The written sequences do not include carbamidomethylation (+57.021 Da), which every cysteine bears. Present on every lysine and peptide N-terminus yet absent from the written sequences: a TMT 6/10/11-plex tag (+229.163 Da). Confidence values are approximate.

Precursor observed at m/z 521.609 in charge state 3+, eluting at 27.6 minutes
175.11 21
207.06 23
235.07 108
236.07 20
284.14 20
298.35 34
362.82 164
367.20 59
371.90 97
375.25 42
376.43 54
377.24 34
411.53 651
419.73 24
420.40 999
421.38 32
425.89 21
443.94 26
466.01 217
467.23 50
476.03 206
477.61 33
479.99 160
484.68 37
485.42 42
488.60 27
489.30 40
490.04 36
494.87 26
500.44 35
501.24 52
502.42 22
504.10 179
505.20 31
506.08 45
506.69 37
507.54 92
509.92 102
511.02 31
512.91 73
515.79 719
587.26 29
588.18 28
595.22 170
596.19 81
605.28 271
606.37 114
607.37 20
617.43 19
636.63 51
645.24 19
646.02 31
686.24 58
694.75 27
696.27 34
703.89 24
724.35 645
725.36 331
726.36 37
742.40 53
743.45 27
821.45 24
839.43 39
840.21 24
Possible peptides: {"HVEEPHTETVR": 0.99}
Molecular formula: C64[13C]4H108N19[15N]O22
Monoisotopic mass: 1561.8052 Da
Share of listed intensity explained: 77%
Observed mass: 1561.805 Da
Cleavage: one end was not made by the enzyme
Order not fixed by the main ion series: T9-V10
Peak labels:
  175.11 y1
  362.82 b4(2+) or y6-18(2+)
  367.20 b1
  371.90 y6(2+)
  375.25 y3
  411.53 b5(2+)
  420.40 y7(2+)
  466.01 b2
  476.03 y8-18(2+) or y8-17(2+)
  479.99 b6(2+)
  484.68 y8(2+)
  504.10 y4
  505.20 y4 isotope
  515.79 precursor-18(3+)
  595.22 b3
  596.19 b3 isotope
  605.28 y5
  606.37 y5 isotope
  724.35 b4
  725.36 b4 isotope
  742.40 y6
  743.45 y6 isotope
  839.43 y7

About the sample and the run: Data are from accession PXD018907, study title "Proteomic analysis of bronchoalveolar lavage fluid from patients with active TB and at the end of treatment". Organism: Homo sapiens. The sample: material: bronchoalveolar lavage fluid supernatant; mixed groups: active TB pretreatment and end of treatment in one TMT set; extract: albumin and IgG depleted, C18 StageTip fractionated peptides; fraction: fraction 2. Proteins were digested with trypsin. Instrument: Orbitrap Fusion Lumos; fragmentation: CID. Fragment m/z values are accurate only to about 0.5.